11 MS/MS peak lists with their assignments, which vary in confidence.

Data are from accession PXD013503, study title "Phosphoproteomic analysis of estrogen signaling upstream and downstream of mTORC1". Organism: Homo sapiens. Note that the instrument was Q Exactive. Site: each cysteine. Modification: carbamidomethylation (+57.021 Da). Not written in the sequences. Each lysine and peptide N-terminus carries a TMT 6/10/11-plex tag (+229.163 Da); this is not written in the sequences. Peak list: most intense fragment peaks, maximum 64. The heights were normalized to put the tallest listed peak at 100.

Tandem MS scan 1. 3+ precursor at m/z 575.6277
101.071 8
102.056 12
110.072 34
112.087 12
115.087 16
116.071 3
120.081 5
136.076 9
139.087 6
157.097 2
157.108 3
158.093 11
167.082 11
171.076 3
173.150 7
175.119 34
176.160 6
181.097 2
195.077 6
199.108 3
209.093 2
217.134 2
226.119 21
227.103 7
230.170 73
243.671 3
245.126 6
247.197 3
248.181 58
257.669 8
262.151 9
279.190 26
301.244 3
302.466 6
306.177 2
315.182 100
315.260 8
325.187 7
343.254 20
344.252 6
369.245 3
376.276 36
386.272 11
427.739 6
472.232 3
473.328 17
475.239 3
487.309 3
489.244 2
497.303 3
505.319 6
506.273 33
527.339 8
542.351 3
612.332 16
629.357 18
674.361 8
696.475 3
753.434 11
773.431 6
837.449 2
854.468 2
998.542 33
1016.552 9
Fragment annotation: {"y1": 175.119, "y2": 262.151, "y4": 506.273, "b1": 386.272, "b2++": 257.669, "b3": 629.357, "b3++": 315.182, "b5": 854.468, "b5++": 427.739, "y1-H2O": 157.108, "y1-NH3": 158.093, "y2-NH3": 245.126, "y4-NH3": 489.244, "y6-H3PO4": 674.361, "y7-H3PO4": 773.431, "y9-H3PO4": 998.542, "b2-NH3": 497.303, "b3-NH3": 612.332, "b3-H2O++": 306.177, "b5-NH3": 837.449, "int PQV": 325.187, "Q immonium": 101.071, "R-NH3 immonium": 112.087, "F immonium": 120.081, "cleaved tag": 230.170}
Interpretation: RQDPQVVS(+79.97)PFSR
Assignment confidence: 99%
Matched intensity: 52%

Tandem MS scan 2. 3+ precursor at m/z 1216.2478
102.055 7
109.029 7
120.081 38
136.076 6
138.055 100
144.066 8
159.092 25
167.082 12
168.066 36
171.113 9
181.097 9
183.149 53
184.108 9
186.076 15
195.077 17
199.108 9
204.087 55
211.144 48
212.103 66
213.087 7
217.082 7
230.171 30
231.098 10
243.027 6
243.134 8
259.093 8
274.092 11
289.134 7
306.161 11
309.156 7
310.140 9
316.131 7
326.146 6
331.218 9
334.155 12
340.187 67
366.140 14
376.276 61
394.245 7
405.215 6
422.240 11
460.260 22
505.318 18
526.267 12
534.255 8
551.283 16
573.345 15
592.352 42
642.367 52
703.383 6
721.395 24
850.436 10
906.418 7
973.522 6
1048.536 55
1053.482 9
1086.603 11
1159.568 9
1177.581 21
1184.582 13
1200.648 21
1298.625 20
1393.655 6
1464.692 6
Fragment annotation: none
Interpretation: no peptide assigned

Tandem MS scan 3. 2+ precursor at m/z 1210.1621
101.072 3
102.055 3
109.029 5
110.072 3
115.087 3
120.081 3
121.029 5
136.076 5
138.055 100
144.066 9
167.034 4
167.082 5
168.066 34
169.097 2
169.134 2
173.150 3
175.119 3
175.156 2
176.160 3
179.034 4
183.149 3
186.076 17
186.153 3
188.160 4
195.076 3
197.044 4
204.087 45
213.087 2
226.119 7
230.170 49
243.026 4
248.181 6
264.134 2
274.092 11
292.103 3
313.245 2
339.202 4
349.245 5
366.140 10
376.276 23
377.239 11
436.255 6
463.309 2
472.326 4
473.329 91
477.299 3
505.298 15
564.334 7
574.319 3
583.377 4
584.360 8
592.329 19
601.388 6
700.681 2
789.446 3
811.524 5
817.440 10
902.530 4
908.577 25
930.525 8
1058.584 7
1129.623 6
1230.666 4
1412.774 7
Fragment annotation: none
Interpretation: unidentified

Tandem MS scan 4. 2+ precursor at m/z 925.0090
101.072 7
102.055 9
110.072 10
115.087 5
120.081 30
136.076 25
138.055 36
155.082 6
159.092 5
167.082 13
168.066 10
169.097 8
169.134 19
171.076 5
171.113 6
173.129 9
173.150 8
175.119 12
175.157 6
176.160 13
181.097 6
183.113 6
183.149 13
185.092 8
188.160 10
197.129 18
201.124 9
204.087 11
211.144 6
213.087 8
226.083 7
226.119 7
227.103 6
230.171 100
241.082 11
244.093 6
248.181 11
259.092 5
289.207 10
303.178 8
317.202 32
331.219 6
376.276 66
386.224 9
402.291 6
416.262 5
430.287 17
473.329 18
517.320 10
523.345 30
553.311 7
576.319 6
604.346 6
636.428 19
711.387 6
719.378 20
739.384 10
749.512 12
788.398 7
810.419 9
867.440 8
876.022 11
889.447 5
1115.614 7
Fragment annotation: {"y1": 376.276, "y2": 523.345, "y3": 636.428, "y4": 749.512, "b1": 317.202, "b2": 430.287, "b3": 517.320, "b4": 604.346, "b5": 719.378, "b6-H3PO4": 788.398, "b7-H3PO4": 889.447, "b9-H3PO4": 1115.614, "a1": 289.207, "a2": 402.291, "precursor-H3PO4++": 876.022, "F immonium": 120.081, "cleaved tag": 230.171}
Interpretation: SLSSDS(+79.97)TLLLFK
Assignment confidence: 80%
Alternatives: SLSSDST(+79.97)LLLFK, probability 15%

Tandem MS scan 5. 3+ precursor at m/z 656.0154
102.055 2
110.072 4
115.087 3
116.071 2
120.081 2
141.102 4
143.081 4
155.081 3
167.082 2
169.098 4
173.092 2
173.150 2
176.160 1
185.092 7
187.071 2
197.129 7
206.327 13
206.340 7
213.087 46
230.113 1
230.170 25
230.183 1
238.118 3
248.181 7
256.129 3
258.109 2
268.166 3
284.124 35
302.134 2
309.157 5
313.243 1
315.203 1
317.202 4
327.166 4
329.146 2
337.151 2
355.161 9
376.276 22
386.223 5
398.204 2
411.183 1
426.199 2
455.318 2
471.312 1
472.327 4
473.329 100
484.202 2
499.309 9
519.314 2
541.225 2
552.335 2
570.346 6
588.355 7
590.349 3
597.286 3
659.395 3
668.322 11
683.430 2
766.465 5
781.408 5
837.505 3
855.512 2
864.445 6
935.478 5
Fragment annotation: {"y1": 376.276, "y2": 473.329, "y3": 588.355, "y4": 659.395, "b1": 317.202, "b2": 484.202, "b3": 597.286, "b4": 668.322, "b5": 781.408, "y2-H2O": 455.318, "b2-H3PO4": 386.223, "b3-H3PO4": 499.309, "b4-H3PO4": 570.346, "b5-H3PO4": 683.430, "b6-H2O": 864.445, "b7-H3PO4": 855.512, "b7-H2O": 935.478, "int AA-CO": 115.087, "int AP-CO": 141.102, "int AA": 143.081, "int TA-H2O": 155.081, "int AP": 169.098, "int TA": 173.092, "int PD-CO": 185.092, "int DA": 187.071, "int PD": 213.087, "int DAA": 258.109, "int APD": 284.124, "int DAAA": 329.146, "int APDA": 355.161, "int PDAAA": 426.199, "int PDAAAD": 541.225, "cleaved tag": 230.170}
Interpretation: SS(+79.97)IALTAPDAAADPK
Assignment confidence: 95%
Matched intensity: 78%

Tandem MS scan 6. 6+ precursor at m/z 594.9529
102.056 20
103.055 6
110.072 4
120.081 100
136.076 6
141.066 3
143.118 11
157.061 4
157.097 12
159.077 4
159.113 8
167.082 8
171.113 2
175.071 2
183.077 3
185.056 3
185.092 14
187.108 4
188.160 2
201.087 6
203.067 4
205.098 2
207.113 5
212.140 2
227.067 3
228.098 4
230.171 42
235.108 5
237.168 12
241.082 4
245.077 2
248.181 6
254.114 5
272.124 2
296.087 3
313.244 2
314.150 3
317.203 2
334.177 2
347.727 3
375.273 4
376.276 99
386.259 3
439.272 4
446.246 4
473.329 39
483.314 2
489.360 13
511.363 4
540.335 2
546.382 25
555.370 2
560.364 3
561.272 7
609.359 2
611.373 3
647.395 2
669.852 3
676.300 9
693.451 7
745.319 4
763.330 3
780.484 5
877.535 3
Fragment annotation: none
Interpretation: no confident match

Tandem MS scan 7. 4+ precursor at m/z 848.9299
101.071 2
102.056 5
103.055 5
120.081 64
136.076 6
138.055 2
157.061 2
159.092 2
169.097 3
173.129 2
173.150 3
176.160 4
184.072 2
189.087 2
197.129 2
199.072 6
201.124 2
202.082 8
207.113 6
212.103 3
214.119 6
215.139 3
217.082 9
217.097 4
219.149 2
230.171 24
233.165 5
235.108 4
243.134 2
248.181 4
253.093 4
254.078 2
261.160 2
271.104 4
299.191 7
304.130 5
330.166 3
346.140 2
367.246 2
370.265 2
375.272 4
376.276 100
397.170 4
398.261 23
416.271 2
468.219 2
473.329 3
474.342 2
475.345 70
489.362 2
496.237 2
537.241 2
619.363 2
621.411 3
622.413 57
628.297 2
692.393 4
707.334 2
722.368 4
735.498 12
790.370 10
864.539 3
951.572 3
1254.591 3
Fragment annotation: none
Interpretation: unknown

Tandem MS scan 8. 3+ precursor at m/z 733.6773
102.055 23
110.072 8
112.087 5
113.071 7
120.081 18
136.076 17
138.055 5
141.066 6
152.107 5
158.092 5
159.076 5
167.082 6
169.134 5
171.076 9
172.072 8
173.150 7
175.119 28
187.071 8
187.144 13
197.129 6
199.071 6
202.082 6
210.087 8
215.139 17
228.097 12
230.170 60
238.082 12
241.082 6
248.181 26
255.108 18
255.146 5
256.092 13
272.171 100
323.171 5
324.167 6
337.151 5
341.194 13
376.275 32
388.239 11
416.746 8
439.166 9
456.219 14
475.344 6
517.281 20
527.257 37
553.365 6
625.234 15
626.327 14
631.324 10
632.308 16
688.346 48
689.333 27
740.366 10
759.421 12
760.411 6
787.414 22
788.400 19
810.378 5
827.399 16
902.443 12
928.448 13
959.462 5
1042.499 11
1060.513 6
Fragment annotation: {"y1": 175.119, "y2": 272.171, "y3": 439.166, "y5": 625.234, "b2": 388.239, "b3": 517.281, "b4": 631.324, "b5": 688.346, "b6": 787.414, "b7": 902.443, "b8": 959.462, "b9": 1060.513, "y1-NH3": 158.092, "y2-NH3": 255.146, "y3-H3PO4": 341.194, "y4-H3PO4": 456.219, "y5-H3PO4": 527.257, "y6-H3PO4": 626.327, "y7-H3PO4": 740.366, "y8-H3PO4": 827.399, "y9-H3PO4": 928.448, "b9-H2O": 1042.499, "a6": 759.421, "int GT-H2O": 141.066, "int GT": 159.076, "int NG": 172.072, "int AD": 187.071, "int TL-CO": 187.144, "int TL-H2O": 197.129, "int SN": 202.082, "int TL": 215.139, "E immonium": 102.055, "R-NH3 immonium": 112.087, "cleaved tag": 230.170}
Interpretation: GTENGVN(+0.98)GTLTSNVADS(+79.97)PR
Assignment confidence: 45%
Alternatives: GTEN(+0.98)GVNGTLTSNVADS(+79.97)PR, probability 45%

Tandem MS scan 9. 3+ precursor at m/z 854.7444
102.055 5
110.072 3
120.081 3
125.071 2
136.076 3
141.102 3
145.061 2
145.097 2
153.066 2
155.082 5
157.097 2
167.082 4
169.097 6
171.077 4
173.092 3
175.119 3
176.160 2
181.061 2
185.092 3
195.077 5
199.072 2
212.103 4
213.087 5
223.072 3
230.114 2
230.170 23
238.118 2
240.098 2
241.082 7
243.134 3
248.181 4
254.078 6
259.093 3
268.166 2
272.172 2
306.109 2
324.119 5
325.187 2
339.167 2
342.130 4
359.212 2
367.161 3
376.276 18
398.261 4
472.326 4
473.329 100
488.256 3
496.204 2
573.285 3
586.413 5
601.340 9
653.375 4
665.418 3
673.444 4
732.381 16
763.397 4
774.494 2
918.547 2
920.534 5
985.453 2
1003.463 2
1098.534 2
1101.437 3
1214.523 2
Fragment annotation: {"y1": 376.276, "y2": 473.329, "y3": 586.413, "y4": 673.444, "y5": 774.494, "y7": 918.547, "b1": 359.212, "b2": 488.256, "b3": 601.340, "b4": 732.381, "b7": 1101.437, "b8": 1214.523, "b7-H3PO4": 1003.463, "int GS": 145.061, "int TA-CO": 145.097, "int TA-H2O": 155.082, "int TA": 173.092, "int TAG-H2O": 212.103, "int TAG": 230.114, "int EE-H2O": 241.082, "int EL": 243.134, "int EE": 259.093, "E immonium": 102.055, "cleaved tag": 230.170}
Interpretation: EELMSS(+79.97)DLEETAGSTSIPK
Assignment confidence: 50%
Alternatives: EELMS(+79.97)SDLEETAGSTSIPK, probability 45%

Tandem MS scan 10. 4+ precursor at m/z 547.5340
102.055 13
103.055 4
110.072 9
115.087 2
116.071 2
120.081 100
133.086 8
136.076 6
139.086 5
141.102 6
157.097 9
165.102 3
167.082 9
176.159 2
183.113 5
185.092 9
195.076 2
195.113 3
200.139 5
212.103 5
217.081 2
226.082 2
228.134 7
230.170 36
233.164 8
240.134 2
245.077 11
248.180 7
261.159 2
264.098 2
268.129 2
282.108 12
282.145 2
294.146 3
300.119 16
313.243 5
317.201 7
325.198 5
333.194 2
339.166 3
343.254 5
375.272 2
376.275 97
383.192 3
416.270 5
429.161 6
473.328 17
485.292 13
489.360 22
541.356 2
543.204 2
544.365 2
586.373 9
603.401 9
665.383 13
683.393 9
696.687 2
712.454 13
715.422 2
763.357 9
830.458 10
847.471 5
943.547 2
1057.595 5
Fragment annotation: none
Interpretation: none found

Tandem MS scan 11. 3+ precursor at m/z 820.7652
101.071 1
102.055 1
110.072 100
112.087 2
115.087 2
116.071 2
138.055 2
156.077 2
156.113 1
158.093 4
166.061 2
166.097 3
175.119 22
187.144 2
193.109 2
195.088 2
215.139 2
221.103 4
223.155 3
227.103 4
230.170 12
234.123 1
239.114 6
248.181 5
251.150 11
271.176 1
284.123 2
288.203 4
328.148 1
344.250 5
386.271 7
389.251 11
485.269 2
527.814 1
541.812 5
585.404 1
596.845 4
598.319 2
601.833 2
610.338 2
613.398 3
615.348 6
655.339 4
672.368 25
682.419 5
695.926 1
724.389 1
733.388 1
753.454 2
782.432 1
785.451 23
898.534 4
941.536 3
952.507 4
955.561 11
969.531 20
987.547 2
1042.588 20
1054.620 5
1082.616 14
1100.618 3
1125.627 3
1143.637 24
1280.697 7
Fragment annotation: {"y1": 175.119, "y2": 288.203, "y3": 389.251, "y5": 615.348, "y6": 672.368, "y7": 785.451, "y8": 898.534, "y9": 955.561, "y10": 1042.588, "y11": 1143.637, "y12": 1280.697, "b1": 386.271, "b3": 613.398, "y1-NH3": 158.093, "y2-NH3": 271.176, "y5-NH3": 598.319, "y6-NH3": 655.339, "y11-H2O": 1125.627, "b4-H3PO4": 682.419, "b5-H3PO4": 753.454, "b7-H3PO4": 969.531, "b7-H3PO4++": 485.269, "b8-H3PO4": 1082.616, "b8-H3PO4++": 541.812, "b9-H3PO4++": 610.338, "a3": 585.404, "int TL-CO": 187.144, "int TL": 215.139, "int HT-H2O": 221.103, "int LH-CO": 223.155, "int PE": 227.103, "int HT": 239.114, "int LH": 251.150, "int GPE": 284.123, "int PET": 328.148, "Q immonium": 101.071, "E immonium": 102.055, "H immonium": 110.072, "R-NH3 immonium": 112.087, "cleaved tag": 230.170}
Interpretation: RQVS(+79.97)ASELHTSGILGPETLR
Assignment confidence: 75%
Alternatives: RQVSAS(+79.97)ELHTSGILGPETLR, probability 20%